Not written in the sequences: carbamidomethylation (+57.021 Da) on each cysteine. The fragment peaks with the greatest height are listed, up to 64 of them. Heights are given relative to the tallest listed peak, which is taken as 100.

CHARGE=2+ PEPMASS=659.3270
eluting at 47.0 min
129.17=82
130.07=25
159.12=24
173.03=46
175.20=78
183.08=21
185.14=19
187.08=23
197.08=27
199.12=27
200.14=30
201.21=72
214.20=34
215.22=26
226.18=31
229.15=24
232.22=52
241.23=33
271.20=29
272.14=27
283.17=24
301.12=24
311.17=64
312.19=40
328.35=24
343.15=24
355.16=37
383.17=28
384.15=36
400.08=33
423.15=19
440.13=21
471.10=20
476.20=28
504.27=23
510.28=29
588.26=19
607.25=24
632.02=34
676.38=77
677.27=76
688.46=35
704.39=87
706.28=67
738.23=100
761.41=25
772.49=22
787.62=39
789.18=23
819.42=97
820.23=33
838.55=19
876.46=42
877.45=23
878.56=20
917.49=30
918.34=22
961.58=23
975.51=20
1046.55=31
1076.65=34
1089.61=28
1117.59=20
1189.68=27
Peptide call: VENGVIVEMDGR
Estimated confidence: 99%
Next best: none in contention
Elemental formula: C54H92N16O20S
Calculated monoisotopic mass: 1316.6395 Da
Mass error: -0.0 ppm
Matched intensity: 27%
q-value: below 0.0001
Species: Mycolicibacterium smegmatis
Precursor neutral mass: 1316.639 Da
Peaks accounted for:
129.17=82 "?"
130.07=25 "?"
159.12=24 "?"
173.03=46 "?"
175.20=78 "y1"
183.08=21 "?"
185.14=19 "?"
187.08=23 "?"
197.08=27 "?"
199.12=27 "?"
200.14=30 "?"
201.21=72 "a2"
214.20=34 "y2-H2O"
215.22=26 "?"
226.18=31 "?"
229.15=24 "b2"
232.22=52 "y2"
241.23=33 "?"
271.20=29 "?"
272.14=27 "?"
283.17=24 "?"
301.12=24 "?"
311.17=64 "?"
312.19=40 "?"
328.35=24 "?"
343.15=24 "b3"
355.16=37 "?"
383.17=28 "b4-NH3"
384.15=36 "?"
400.08=33 "b4"
423.15=19 "?"
440.13=21 "?"
471.10=20 "?"
476.20=28 "?"
504.27=23 "?"
510.28=29 "?"
588.26=19 "?"
607.25=24 "y5"
632.02=34 "?"
676.38=77 "?"
677.27=76 "?"
688.46=35 "?"
704.39=87 "?"
706.28=67 "y6"
738.23=100 "?"
761.41=25 "?"
772.49=22 "?"
787.62=39 "?"
789.18=23 "?"
819.42=97 "y7"
820.23=33 "y7+i"
838.55=19 "?"
876.46=42 "?"
877.45=23 "?"
878.56=20 "?"
917.49=30 "?"
918.34=22 "?"
961.58=23 "?"
975.51=20 "y9"
1046.55=31 "?"
1076.65=34 "?"
1089.61=28 "y10"
1117.59=20 "?"
1189.68=27 "?"

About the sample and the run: The sample comes from Mycolicibacterium smegmatis. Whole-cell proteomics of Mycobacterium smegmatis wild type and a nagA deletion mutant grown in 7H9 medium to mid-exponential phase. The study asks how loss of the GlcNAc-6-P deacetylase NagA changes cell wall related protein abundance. Conditions of this sample: material: whole cells; medium: Middlebrook 7H9; time: mid-exponential phase (OD600 0.8); genotype: wild type. Protein cleavage by trypsin. Acquired on Orbitrap Fusion. Expect fragment mass errors of up to 0.5 m/z.